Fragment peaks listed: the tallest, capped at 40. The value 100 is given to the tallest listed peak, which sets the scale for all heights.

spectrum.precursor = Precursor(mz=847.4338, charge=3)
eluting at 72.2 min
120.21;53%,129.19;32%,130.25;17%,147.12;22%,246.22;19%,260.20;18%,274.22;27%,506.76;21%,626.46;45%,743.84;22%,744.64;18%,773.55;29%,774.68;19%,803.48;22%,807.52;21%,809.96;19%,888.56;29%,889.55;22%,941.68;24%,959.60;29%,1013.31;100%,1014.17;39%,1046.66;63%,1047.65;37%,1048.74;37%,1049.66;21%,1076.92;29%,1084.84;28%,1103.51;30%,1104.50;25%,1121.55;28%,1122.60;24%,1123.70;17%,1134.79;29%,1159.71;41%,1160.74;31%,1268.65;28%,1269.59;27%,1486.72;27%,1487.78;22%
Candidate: LC[+57.0215]NKPIQSLPNMDSIFSEALLK with a sodium ion in place of a proton (+21.982 Da); the site is not settled
Confidence: 40%
Neutral mass: 2539.280 Da
Peaks accounted for: 147.12 (y1); 260.20 (y2); 807.52 (y7); 1486.72 (y13); 743.84 (y13 2+); 1013.31 (y18 2+); 1076.92 (y19 2+); 809.96 (y21 3+); 274.22 (b2); 941.68 (b8); 1048.74 (b18 2+); 1084.84 (b19 2+); 129.19 (y1-H2O); 246.22 (a2); 120.21 (imm(F)); 1487.78 (y13 M+1)

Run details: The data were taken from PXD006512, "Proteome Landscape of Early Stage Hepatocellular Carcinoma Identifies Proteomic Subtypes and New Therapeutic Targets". Source species: Homo sapiens. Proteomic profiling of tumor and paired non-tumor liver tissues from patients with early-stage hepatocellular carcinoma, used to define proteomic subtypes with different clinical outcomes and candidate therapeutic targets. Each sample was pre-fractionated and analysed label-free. Protease: trypsin. Acquisition: HCD on Orbitrap Fusion. MS2 resolution: low (0.5 m/z tolerance).